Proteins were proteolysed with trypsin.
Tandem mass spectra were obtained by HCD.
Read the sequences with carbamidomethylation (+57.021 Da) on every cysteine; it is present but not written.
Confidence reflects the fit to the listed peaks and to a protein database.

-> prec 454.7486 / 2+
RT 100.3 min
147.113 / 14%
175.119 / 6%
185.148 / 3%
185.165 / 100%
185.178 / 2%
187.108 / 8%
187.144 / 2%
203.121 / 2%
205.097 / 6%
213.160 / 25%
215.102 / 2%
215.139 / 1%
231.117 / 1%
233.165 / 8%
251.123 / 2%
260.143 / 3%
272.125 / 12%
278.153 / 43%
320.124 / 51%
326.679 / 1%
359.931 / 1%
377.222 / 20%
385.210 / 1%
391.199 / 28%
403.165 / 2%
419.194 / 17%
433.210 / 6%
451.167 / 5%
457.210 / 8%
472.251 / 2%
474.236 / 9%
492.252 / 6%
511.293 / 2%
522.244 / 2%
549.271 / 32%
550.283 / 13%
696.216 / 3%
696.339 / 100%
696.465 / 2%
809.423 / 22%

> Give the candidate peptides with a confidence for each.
{"VLFGDVMK": "99%"}

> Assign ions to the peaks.
696.34: y6, 185.17: a2, 320.12: int. FGD, 278.15: y2, 549.27: y5, 213.16: b2, 809.42: y7, 377.22: y3, 419.19: int. FGDV, 147.11: y1, 272.13: int. GDV, 474.24: y4-H2O, 187.11: int. DV-CO, 433.21: int. LFGD, 492.25: y4, 205.10: int. FG, 260.14: y2-H2O, 403.17: int. GDVM, 203.12: int. VM-CO, 215.10: int. DV, 231.12: int. VM

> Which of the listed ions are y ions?
y1, y2, y3, y4, y5, y6 and y7.

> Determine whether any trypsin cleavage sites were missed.
None were missed.

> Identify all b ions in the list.
b2.